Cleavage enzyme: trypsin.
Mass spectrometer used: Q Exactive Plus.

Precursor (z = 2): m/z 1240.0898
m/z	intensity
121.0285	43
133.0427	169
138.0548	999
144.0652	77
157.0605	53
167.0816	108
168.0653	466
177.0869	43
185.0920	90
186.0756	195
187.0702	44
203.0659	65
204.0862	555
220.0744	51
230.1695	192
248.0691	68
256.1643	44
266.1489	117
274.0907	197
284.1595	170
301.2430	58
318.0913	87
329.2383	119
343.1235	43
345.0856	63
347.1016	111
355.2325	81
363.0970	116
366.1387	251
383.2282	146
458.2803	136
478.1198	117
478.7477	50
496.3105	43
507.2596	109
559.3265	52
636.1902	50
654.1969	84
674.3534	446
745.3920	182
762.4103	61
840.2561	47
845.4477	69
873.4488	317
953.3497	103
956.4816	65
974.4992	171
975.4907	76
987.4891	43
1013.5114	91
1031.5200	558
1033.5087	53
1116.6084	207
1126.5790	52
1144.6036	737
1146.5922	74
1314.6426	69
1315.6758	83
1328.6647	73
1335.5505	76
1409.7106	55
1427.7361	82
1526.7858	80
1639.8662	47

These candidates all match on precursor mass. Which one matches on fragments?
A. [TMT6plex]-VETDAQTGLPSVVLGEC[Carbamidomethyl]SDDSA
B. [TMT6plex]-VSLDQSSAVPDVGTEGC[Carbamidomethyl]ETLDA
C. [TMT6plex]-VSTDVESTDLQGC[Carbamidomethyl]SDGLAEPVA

A ([TMT6plex]-VETDAQTGLPSVVLGEC[Carbamidomethyl]SDDSA). Matched b and y ions by option: 13 for A, 4 for B and 1 for C.

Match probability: 99%
Assigned peaks: 133.04 (immonium C(cam)) | 177.09 (y2) | 230.17 (intact tag) | 266.15 (int(PSV-H2O)) | 284.16 (int(PSV)) | 301.24 (a1) | 318.09 (int(SDD)) | 329.24 (b1) | 345.09 (int(C[Carbamidomethyl]SD-H2O)) | 347.10 (int(GEC[Carbamidomethyl])) | 363.10 (int(C[Carbamidomethyl]SD)) | 383.23 (int(PSVV)) | 458.28 (b2) | 478.12 (int(C[Carbamidomethyl]SDD)) | 496.31 (int(PSVVL)) | 559.33 (b3) | 636.19 (y6-H2O) | 654.20 (y6) | 674.35 (b4) | 745.39 (b5) | 840.26 (y8) | 873.45 (b6) | 953.35 (y9) | 956.48 (b7-H2O) | 974.50 (b7) | 1013.51 (b8-H2O) | 1031.52 (b8) | 1116.61 (a9) | 1126.58 (b9-H2O) | 1144.60 (b9)